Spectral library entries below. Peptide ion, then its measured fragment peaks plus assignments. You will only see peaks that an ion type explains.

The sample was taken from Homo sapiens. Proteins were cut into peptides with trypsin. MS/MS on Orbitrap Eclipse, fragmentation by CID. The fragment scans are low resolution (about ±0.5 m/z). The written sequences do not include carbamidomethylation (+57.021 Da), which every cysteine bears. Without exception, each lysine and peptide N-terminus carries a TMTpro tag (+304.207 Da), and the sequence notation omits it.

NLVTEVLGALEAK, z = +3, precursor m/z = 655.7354
```
* 451.3 -> 65 "y1"
* 452.3 -> 13 "y1 isotope"
* 480.9 -> 10 "b6^2+"
* 522.3 -> 44 "y2"
* 523.3 -> 10 "y2 isotope"
* 528.4 -> 3 "b7-18^2+"
* 537.5 -> 16 "b7^2+"
* 566.0 -> 59 "b8^2+"
* 601.6 -> 100 "b9^2+"
* 631.5 -> 3 "b3"
* 632.4 -> 1 "b3 isotope"
* 633.3 -> 17 "y3-18"
* 722.5 -> 87 "b11^2+"
* 758.1 -> 97 "b12^2+"
* 764.4 -> 7 "y4"
* 765.5 -> 2 "y4 isotope"
* 892.5 -> 2 "y6"
* 893.5 -> 2 "y6 isotope"
* 960.6 -> 3 "b6"
* 961.5 -> 2 "b6 isotope"
* 1073.6 -> 5 "b7"
* 1074.5 -> 3 "b7 isotope"
* 1201.7 -> 4 "b9"
* 1202.7 -> 3 "b9 isotope"
```
Reliability: 0.99

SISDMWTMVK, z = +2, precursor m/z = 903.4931
```
* 451.3 -> 86 "y1"
* 505.3 -> 16 "b2"
* 550.4 -> 32 "y2"
* 681.5 -> 26 "y3"
* 707.4 -> 100 "b4"
* 708.4 -> 19 "b4 isotope"
* 782.5 -> 40 "y4"
* 838.5 -> 41 "b5"
* 894.4 -> 22 "precursor-18^2+"
* 968.5 -> 36 "y5"
* 969.7 -> 18 "y5 isotope"
* 1024.5 -> 39 "b6"
* 1099.6 -> 80 "y6"
* 1100.6 -> 23 "y6 isotope"
* 1125.5 -> 29 "b7"
* 1214.6 -> 21 "y7"
* 1238.6 -> 20 "b8-18"
* 1256.6 -> 35 "b8"
* 1301.6 -> 32 "y8"
* 1302.7 -> 17 "y8 isotope"
* 1355.6 -> 70 "b9"
* 1356.6 -> 18 "b9 isotope"
* 1414.8 -> 21 "y9"
```
Reliability: 0.99